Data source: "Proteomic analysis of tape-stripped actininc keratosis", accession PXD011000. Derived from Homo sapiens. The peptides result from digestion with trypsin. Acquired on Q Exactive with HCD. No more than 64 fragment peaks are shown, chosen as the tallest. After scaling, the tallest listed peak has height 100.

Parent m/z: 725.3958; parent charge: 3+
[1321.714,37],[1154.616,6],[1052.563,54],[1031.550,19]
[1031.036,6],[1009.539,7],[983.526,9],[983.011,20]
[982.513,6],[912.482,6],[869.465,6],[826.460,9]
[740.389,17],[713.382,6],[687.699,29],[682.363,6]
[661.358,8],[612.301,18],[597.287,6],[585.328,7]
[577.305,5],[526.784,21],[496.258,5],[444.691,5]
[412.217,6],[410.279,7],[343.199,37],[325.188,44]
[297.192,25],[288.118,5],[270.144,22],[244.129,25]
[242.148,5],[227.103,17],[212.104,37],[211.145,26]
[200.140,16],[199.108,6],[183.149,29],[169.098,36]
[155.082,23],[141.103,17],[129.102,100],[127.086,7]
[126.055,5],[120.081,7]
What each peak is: 127.086 is internal PG-CO, 129.102 is y1-H2O, 141.103 is internal PA-CO, 155.082 is internal PG, 169.098 is internal PA, 183.149 is a2, 199.108 is internal TP, 200.140 is internal AK, 211.145 is b2, 212.104 is internal PGG, 227.103 is y2-NH3, 242.148 is internal IQ, 244.129 is y2, 270.144 is internal PAT, 288.118 is internal SEA, 297.192 is a4, 325.188 is b4, 343.199 is y3, 412.217 is internal PGGLS, 526.784 is y9²⁺, 577.305 is y10²⁺, 585.328 is y5, 597.287 is internal PEIQE, 661.358 is y12²⁺, 687.699 is y20³⁺, 713.382 is y6, 826.460 is y7, 982.513 is y19²⁺, 1031.036 is y20²⁺, 1052.563 is y9, 1321.714 is y12
Likeliest peptide: IPGGLSEAKPATPEIQEIVD(-h2o)K (0.90)
Formula: C97H160N24O32
Cleavages seen: 11 of 20
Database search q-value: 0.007